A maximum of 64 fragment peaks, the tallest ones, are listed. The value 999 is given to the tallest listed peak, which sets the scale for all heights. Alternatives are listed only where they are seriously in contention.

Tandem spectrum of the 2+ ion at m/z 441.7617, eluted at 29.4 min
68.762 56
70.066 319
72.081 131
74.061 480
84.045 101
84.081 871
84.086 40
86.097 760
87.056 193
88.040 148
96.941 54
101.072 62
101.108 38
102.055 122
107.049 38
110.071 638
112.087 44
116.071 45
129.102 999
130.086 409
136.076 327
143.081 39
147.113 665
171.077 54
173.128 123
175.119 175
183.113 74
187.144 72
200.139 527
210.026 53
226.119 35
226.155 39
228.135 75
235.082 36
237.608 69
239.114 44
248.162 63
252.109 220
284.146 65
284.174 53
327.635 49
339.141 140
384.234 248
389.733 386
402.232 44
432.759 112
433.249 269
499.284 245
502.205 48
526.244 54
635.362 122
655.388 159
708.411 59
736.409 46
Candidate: NLRPPGTK
Confidence in the match: 0.99
Elemental formula: C38H67N13O11; Calculated mass: 881.5083 Da; Precursor mass error: +0.6 ppm; Explained intensity: 65%; Bond coverage: 5 of 7; Observed mass: 881.509 Da; Residues the ladder does not order: N1-L2, P5-G6
Ion assignments:
68.762 56 unknown
70.066 319 imm P
72.081 131 unknown
74.061 480 imm T
84.045 101 unknown
84.081 871 imm K-NH3
84.086 40 unknown
86.097 760 imm L/I
87.056 193 a1
88.040 148 unknown
96.941 54 unknown
101.072 62 unknown
101.108 38 imm K
102.055 122 unknown
107.049 38 unknown
110.071 638 unknown
112.087 44 imm R-NH3
116.071 45 unknown
129.102 999 y1-H2O
130.086 409 y1-NH3
136.076 327 unknown
143.081 39 unknown
147.113 665 y1
171.077 54 unknown
173.128 123 unknown
175.119 175 unknown
183.113 74 unknown
187.144 72 unknown
200.139 527 a2
210.026 53 unknown
226.119 35 unknown
226.155 39 unknown
228.135 75 b2
235.082 36 unknown
237.608 69 unknown
239.114 44 unknown
248.162 63 y2
252.109 220 unknown
284.146 65 unknown
284.174 53 unknown
327.635 49 unknown
339.141 140 unknown
384.234 248 b3
389.733 386 unknown
402.232 44 y4
432.759 112 precursor-H2O^2
433.249 269 precursor-NH3^2
499.284 245 y5
502.205 48 unknown
526.244 54 unknown
635.362 122 b6
655.388 159 y6
708.411 59 a7
736.409 46 b7

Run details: This one is from Drosophila melanogaster. Anti-Myc µMACS immunoprecipitation from whole larval lysate, SDS elution, trypsin digestion, nanoLC-MS/MS on EASY-nLC 1000 with Q Exactive Plus; Mascot/Proline identification, spectral-count quantification with an edgeR negative-binomial test. Experimental condition: material: whole larvae lysate; extract: anti-Myc immunoprecipitation. Digested with trypsin.